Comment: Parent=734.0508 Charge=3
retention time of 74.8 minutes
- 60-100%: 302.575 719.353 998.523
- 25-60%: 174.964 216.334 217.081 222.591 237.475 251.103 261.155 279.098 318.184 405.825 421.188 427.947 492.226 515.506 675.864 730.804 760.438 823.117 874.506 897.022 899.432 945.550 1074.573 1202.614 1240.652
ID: SLDGARVEAVLEQINIAC[+57.0215]NK
Assignment confidence: strong, 90%
Lower-ranked matches: n/a
Modified residues: carbamidomethylation on C18; Calculated monoisotopic mass: 2199.1318 Da; Mass error: -0.5 ppm; Share of listed intensity explained: 34%; Bond coverage: 6 of 19; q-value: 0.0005; Protein's organism: Aspergillus brasiliensis; Neutral mass: 2199.131 Da; Order taken from the database: S1-V10, L11-E12, Q13-I14, N15-I16, N19-K20
Labelled peaks: b10 at 998.523, y6 at 719.353, y4 at 492.226, y3 at 421.188, b12 at 1240.652, y10 at 1202.614, y2 at 261.155, b13-H2O++ at 675.864

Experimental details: Organism of origin: Aspergillus brasiliensis CBS 101740. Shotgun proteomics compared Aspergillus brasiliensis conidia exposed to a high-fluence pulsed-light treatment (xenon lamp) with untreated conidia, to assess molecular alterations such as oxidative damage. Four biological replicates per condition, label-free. Sample conditions: strain: CBS 101740; material: conidia; treatment: pulsed light; dose: 1.24 J/cm2. For digestion, trypsin was used. The spectra were recorded on Q Exactive HF.